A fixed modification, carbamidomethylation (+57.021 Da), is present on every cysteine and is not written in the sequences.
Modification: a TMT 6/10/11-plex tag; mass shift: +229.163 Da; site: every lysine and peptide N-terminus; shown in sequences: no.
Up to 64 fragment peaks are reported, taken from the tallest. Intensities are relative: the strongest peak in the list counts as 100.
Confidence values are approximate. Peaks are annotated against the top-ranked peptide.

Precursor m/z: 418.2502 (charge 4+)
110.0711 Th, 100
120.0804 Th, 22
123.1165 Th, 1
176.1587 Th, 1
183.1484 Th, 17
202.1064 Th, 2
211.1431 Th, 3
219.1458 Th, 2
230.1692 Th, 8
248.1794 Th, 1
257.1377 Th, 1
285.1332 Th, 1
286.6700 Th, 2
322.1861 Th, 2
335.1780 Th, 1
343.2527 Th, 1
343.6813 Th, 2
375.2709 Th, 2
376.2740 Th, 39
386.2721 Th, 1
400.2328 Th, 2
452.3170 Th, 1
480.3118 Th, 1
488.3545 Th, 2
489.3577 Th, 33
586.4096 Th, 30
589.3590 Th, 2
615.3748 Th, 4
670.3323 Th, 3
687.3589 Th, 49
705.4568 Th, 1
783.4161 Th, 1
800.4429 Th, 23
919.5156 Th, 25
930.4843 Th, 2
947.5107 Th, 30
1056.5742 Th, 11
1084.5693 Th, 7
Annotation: imm H at 110.0711, imm F at 120.0804, int(PL-CO) at 183.1484, int(PL) at 211.1431, intact tag at 230.1692, int(FH-CO) at 257.1377, int(FH) at 285.1332, b3++ at 286.6700, b4-H2O++ at 335.1780, y1 at 376.2740, b1 at 386.2721, y2 at 489.3577, y3 at 586.4096, b4-NH3 at 670.3323, b4 at 687.3589, y4-H2O at 705.4568, b5-NH3 at 783.4161, b5 at 800.4429, a6 at 919.5156, b6-NH3 at 930.4843, b6 at 947.5107, a7 at 1056.5742, b7 at 1084.5693
Peptide call: RGEDLFHPLK - 99%
Modified residues: only the fixed ones | Elemental formula: C71[13C]8H126N18[15N]2O19 | Matched intensity: 94% | Protein match: Uncharacterized protein (NEMVEDRAFT_v1g118966, A7SHV1) | Species: Nematostella vectensis | Neutral mass: 1668.972 Da

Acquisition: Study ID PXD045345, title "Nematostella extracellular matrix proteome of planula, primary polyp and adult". The analysed material came from Nematostella vectensis. The sample: material: decellularized mesoglea (extracellular matrix). Proteins were digested with trypsin. Note that the instrument was Q Exactive.